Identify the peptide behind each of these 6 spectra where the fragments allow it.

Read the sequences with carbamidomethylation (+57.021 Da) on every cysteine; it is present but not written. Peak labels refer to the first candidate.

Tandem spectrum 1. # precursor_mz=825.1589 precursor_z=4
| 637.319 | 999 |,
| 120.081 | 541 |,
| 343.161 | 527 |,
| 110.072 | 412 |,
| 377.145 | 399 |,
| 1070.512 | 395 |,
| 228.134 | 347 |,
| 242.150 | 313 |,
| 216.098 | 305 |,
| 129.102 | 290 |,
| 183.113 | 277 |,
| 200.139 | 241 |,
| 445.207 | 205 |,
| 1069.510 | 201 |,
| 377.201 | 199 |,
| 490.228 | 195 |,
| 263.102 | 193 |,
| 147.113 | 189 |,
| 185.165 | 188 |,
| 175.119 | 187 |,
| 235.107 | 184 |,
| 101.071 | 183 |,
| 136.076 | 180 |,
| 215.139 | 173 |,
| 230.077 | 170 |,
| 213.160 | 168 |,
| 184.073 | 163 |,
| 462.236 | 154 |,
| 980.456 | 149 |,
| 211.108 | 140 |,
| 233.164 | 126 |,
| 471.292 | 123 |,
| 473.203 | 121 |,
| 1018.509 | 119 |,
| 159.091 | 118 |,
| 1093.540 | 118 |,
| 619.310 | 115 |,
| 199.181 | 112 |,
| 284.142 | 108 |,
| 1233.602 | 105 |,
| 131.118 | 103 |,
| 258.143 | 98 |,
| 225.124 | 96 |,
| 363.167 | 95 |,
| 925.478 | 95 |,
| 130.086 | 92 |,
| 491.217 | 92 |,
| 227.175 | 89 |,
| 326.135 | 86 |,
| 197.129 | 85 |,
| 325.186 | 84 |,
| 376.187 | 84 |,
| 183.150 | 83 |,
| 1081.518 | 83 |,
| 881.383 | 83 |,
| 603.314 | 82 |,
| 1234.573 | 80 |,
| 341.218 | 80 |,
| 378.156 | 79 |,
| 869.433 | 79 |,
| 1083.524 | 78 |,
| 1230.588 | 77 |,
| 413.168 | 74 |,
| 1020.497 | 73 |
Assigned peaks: 147.113 y1 +K, 377.201 y3 +TE, 637.319 y5 +PY, 881.383 y7 +ED, 980.456 y8 +V, 1093.540 y9 +L, 1230.588 y10 +H, 1018.509 y18^2, 1233.602 y22^2, 228.134 b2 +IN, 343.161 b3 +D, 490.228 b4 +F, 603.314 b5 +I, 129.102 y1-18, 130.086 y1-17, 258.143 y2-18, 619.310 y5-18, 211.108 b2-17, 326.135 b3-17, 473.203 b4-17, 200.139 a2, 462.236 a4, 185.165 internal-LV-28, 213.160 internal-LV, 230.077 internal-ND, 235.107 internal-DF-28, 242.150 internal-IQ, 263.102 internal-DF, 341.218 internal-IQV, 376.187 internal-DFI, 377.145 internal-NDF, 491.217 internal-PYTE, 101.071 Q immonium, 110.072 H immonium, 120.081 F immonium, 136.076 Y immonium
Proposed peptides:
- INDFIQVSDVEGLEHGAQLHLVEDPYTEK with an M+2 precursor [85%]
- another sequence or form [15%]
Molecular formula: C146H223N37O50
Cleavages seen: 13 of 28
Source protein: Clustered mitochondria protein homolog (clu1, Q7RY84)
Neutral mass: 3296.606 Da (M+2 peak)

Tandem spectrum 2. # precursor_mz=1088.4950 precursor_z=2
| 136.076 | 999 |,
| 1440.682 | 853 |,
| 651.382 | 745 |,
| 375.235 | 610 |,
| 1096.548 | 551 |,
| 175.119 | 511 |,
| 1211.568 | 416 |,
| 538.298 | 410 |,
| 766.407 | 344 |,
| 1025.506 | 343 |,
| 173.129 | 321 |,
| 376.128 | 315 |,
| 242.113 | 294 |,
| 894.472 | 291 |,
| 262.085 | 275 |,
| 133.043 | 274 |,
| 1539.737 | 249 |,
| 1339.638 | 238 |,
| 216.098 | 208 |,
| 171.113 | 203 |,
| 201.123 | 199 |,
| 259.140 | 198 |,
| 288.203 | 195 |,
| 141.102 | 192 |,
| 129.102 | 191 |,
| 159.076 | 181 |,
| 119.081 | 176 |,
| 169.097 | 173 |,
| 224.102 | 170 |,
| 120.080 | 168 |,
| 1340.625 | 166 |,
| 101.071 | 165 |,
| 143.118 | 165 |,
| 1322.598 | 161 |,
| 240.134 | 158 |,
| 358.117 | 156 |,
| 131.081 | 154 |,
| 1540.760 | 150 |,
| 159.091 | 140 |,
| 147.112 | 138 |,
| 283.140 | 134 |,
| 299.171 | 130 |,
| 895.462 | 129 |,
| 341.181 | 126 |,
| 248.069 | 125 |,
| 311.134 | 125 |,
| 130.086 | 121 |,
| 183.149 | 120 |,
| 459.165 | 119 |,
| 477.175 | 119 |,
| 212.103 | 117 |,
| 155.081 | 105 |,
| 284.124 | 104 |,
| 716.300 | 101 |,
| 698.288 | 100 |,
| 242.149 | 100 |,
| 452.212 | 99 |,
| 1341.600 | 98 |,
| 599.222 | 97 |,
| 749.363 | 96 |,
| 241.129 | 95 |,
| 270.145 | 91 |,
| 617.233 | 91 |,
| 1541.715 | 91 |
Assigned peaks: 175.119 y1 +R, 288.203 y2 +L, 375.235 y3 +S, 538.298 y4 +Y, 651.382 y5 +L, 766.407 y6 +D, 894.472 y7 +Q, 1025.506 y8 +M, 1096.548 y9 +A, 1211.568 y10 +D, 1339.638 y11 +Q, 1440.682 y12 +T, 1539.737 y13 +V, 159.076 b2 +GT, 1322.598 y11-17, 242.113 b3-18, 617.233 b6-18, 716.300 b7-18, 131.081 a2, 173.129 internal-VT-28, 201.123 internal-VT, 216.098 internal-SQ, 248.069 internal-CS, 262.085 internal-TC, 358.117 internal-CSQ-18, 376.128 internal-CSQ, 477.175 internal-TCSQ, 101.071 Q immonium, 133.043 C(cam) immonium, 136.076 Y immonium
Proposed peptides:
- GTTCSQVTQDAMQDLYSLR with an M+2 precursor [99%]
Molecular formula: C88H144N26O34S2
Cleavages seen: 14 of 18
Source protein: Ribosome production factor 2 homolog (NCU08595, Q7SCN3)
Neutral mass: 2174.975 Da (M+2 peak)

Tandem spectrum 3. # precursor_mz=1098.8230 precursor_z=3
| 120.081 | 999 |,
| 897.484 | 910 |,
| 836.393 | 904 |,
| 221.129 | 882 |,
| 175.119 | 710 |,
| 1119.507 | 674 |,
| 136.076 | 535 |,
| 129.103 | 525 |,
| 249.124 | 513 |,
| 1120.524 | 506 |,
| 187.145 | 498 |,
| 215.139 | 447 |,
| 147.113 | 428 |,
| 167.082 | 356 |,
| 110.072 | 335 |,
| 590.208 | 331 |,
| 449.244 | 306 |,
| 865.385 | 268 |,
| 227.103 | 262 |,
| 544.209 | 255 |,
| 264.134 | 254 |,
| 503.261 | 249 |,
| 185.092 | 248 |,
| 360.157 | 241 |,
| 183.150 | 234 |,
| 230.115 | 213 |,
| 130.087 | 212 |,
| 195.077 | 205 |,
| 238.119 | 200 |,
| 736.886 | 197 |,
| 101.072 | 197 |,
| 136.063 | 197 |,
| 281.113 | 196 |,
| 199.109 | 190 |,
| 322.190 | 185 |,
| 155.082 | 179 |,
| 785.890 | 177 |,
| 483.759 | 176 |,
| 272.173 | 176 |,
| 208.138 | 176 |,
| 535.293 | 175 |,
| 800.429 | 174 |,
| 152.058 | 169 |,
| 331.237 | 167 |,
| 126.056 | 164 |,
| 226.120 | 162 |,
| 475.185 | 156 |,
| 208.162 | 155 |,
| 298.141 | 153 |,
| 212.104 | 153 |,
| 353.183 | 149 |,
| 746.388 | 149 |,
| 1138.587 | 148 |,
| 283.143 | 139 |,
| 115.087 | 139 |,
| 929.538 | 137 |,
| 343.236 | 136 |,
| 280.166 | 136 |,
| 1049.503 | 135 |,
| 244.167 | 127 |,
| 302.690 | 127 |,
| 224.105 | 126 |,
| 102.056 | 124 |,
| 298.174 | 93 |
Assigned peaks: 175.119 y1 +R, 503.261 y4 +NVD, 800.429 y7 +PTV, 897.484 y8 +P, 449.244 y8^2, 1138.587 y11 +PGS, 215.139 b2 +TL, 483.759 y9-18^2, 736.886 y15-98^2, 187.145 a2, 280.166 internal-IPS-18, 298.174 internal-IPS, 353.183 internal-ASPP, 360.157 internal-PFD, 475.185 internal-PFDD, 590.208 internal-PFDDD, 120.081 F immonium
Proposed peptides:
- TLSS(ph)PFDDDIPSIASPPPGT(ph)PGSPPTVNVDR with an M+1 precursor [20%]
- TLSS(ph)PFDDDIPSIAS(ph)PPPGTPGSPPTVNVDR with an M+1 precursor [10%]
- TLSSPFDDDIPSIAS(ph)PPPGT(ph)PGSPPTVNVDR with an M+1 precursor [10%]
- TLS(ph)SPFDDDIPSIASPPPGT(ph)PGSPPTVNVDR with an M+1 precursor [5%]
- another sequence or form [55%]
Neutral mass: 3293.447 Da (M+1 peak)

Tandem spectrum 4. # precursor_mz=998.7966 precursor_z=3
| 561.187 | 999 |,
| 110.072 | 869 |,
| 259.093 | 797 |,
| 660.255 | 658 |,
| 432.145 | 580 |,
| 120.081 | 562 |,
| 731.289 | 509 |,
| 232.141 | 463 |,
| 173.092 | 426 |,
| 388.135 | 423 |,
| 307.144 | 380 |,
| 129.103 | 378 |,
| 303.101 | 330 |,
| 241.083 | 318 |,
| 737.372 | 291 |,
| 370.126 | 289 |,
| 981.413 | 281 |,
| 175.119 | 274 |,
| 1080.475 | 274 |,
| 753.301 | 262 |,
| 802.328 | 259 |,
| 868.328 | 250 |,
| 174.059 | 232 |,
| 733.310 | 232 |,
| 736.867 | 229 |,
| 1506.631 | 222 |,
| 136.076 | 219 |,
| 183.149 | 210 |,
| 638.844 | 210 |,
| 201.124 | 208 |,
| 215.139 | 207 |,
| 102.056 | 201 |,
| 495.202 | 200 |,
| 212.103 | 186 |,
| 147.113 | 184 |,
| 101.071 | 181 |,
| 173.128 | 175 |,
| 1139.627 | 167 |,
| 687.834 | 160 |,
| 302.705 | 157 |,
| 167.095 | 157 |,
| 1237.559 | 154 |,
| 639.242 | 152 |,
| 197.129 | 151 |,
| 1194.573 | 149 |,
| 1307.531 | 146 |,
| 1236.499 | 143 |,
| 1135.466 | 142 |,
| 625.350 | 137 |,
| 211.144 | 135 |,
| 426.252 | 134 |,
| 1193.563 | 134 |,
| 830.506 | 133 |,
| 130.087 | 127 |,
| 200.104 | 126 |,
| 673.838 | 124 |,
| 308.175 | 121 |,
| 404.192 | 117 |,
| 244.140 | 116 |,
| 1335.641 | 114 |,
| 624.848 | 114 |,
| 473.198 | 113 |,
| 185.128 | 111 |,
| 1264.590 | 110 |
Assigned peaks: 175.119 y1 +R, 232.141 y2 +G, 404.192 y4 +GD, 733.310 y7 +AEE, 1135.466 y11, 1236.499 y12 +T, 1307.531 y13 +A, 1506.631 y15 +AQ, 244.140 b2 +RS, 687.834 b12^2, 426.252 b4-98, 1139.627 b11-98, 638.844 b12-98^2, 101.071 Q immonium, 102.056 E immonium, 110.072 H immonium
Proposed peptides:
- RSS(ph)ISQQTVLGHIAQATGTEDAEEGDGR with an M+1 precursor [45%]
- RSSIS(ph)QQTVLGHIAQATGTEDAEEGDGR with an M+1 precursor [20%]
- RSSISQQT(ph)VLGHIAQATGTEDAEEGDGR with an M+1 precursor [10%]
- RS(ph)SISQQTVLGHIAQATGTEDAEEGDGR with an M+1 precursor [10%]
Source protein: Sulfate transporter (NCU02632, Q7SDH8)
Neutral mass: 2993.368 Da (M+1 peak)

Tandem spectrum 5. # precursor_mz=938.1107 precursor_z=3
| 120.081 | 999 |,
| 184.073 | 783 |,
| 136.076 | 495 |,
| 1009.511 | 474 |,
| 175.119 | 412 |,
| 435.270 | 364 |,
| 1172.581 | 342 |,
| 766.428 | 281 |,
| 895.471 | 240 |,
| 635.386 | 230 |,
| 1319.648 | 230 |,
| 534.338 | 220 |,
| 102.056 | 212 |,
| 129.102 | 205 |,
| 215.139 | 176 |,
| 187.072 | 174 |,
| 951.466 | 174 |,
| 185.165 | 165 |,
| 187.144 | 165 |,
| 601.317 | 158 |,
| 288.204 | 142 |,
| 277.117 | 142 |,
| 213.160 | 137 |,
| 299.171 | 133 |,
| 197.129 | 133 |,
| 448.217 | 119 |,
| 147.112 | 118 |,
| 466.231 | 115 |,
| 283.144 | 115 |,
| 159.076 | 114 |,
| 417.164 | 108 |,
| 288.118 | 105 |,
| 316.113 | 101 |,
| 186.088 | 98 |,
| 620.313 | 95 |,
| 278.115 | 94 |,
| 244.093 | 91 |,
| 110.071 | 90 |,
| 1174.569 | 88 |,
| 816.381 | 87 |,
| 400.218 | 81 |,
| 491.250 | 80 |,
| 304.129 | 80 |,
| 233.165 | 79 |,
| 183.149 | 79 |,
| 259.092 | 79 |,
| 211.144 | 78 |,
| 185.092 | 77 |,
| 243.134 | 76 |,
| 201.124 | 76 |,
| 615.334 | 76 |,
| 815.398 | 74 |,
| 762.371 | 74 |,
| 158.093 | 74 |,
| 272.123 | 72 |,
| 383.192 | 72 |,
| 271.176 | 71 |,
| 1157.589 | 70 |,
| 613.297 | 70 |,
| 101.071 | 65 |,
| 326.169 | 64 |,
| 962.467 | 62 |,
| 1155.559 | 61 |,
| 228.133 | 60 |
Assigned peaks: 175.119 y1 +R, 288.204 y2 +L, 435.270 y3 +F, 534.338 y4 +V, 635.386 y5 +T, 766.428 y6 +M, 895.471 y7 +E, 1009.511 y8 +N, 1172.581 y9 +Y, 1319.648 y10 +F, 1155.559 y19^2, 186.088 b2 +QG, 299.171 b3 +I, 400.218 b4 +T, 762.371 b7 +TFN, 962.467 b9 +AE, 383.192 b4-17, 815.398 b8-18, 816.381 b8-17, 101.071 a1, 158.093 a2, 271.176 a3, 159.076 internal-TG, 187.072 internal-GE, 187.144 internal-IT-28, 197.129 internal-IT-18, 201.124 internal-TV, 215.139 internal-IT, 243.134 internal-EL, 244.093 internal-NE, 259.092 internal-EE, 278.115 internal-YN, 288.118 internal-ETG, 316.113 internal-GEE, 417.164 internal-ETGE, 102.056 E immonium, 120.081 F immonium, 136.076 Y immonium
Proposed peptides:
- QGITTFNAETGEELFYNEMTVFLR with an M+2 precursor [85%]
- QGITTFN(deam)AETGEELFYNEMTVFLR with an M+1 precursor [15%]
Molecular formula: C126H188N30O41S
Cleavages seen: 16 of 23
Source protein: Peroxisomal hydratase-dehydrogenase-epimerase (fox-2, Q01373)
Neutral mass: 2811.310 Da (M+2 peak)

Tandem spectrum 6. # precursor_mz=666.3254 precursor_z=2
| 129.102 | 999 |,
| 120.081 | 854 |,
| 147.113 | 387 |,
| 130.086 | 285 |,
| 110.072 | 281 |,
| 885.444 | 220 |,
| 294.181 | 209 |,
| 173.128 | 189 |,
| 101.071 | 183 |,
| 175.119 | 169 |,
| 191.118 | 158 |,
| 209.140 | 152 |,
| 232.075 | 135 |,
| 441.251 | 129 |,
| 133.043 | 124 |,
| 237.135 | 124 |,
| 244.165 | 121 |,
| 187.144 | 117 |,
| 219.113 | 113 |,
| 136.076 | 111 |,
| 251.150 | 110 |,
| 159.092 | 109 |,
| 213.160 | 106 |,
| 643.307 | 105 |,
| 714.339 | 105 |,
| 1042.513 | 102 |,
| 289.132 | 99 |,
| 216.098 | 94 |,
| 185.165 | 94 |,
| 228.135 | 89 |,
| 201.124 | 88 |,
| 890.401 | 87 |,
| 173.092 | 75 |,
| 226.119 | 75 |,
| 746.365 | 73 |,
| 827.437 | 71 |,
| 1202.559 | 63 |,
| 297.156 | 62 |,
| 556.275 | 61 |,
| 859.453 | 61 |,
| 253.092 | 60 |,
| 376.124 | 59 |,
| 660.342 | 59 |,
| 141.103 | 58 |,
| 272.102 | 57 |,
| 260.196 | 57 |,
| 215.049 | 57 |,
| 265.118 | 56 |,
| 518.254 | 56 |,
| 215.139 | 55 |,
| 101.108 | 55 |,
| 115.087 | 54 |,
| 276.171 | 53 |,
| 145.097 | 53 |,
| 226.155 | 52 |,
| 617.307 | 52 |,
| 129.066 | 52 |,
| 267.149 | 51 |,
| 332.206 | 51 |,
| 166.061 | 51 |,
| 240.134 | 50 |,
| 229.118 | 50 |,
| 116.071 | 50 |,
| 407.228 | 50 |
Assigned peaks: 147.113 y1 +K, 294.181 y2 +F, 441.251 y3 +F, 556.275 y4 +D, 643.307 y5 +S, 714.339 y6 +A, 827.437 y7 +L, 1042.513 y9 +SQ, 1202.559 y10 +C, 289.132 b2 +KC, 617.307 b5 +SQL, 890.401 b8 +ASD, 129.102 y1-18, 130.086 y1-17, 276.171 y2-18, 272.102 b2-17, 101.108 a1, 101.071 Q immonium, 120.081 F immonium, 133.043 C(cam) immonium
Proposed peptides:
- KCSQLASDFFK with an M+1 precursor [99%]
Molecular formula: C59H91N15O18S
Cleavages seen: 9 of 10
Source protein: Serine/threonine-protein kinase cot-1 (cot-1, P38679)
Neutral mass: 1330.636 Da (M+1 peak)

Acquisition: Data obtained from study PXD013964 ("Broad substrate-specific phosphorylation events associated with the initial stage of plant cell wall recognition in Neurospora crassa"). In terms of species, the sample is from Neurospora crassa. Cleavage enzyme: trypsin. MS/MS acquired on Q Exactive.